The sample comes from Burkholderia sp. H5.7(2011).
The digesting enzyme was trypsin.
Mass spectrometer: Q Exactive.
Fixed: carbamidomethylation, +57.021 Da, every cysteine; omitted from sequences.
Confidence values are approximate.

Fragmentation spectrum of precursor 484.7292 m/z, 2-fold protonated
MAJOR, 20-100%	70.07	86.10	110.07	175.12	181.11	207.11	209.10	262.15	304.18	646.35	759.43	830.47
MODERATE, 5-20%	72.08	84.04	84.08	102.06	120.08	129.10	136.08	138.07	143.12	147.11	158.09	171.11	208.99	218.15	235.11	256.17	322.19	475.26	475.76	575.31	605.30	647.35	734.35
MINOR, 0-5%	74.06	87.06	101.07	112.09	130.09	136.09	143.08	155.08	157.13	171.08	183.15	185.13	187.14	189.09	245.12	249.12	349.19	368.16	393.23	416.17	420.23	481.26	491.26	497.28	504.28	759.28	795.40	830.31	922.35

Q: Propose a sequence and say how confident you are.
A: SFENAAMAK - 99%

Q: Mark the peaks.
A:
m/z 147.11: y1+
m/z 218.15: y2+
m/z 349.19: y3+
m/z 420.23: y4+
m/z 491.26: y5+
m/z 605.30: y6+
m/z 734.35: y7+
m/z 235.11: b2+
m/z 129.10: y1-H2O+
m/z 130.09: y1-NH3+
m/z 207.11: a2+
m/z 84.04: imm E-H2O
m/z 84.08: imm K-NH3
m/z 87.06: imm N
m/z 102.06: imm E
m/z 120.08: imm F
Apparently also in the isolation window: HALAAIESR/2 at m/z 484.27, with y1+ 175.12, b2+ 209.10, y2+ 262.15, b3+ 322.19, b4+ 393.23, y4+ 504.28, y5+ 575.31, y6+ 646.35, y7+ 759.43, y8+ 830.47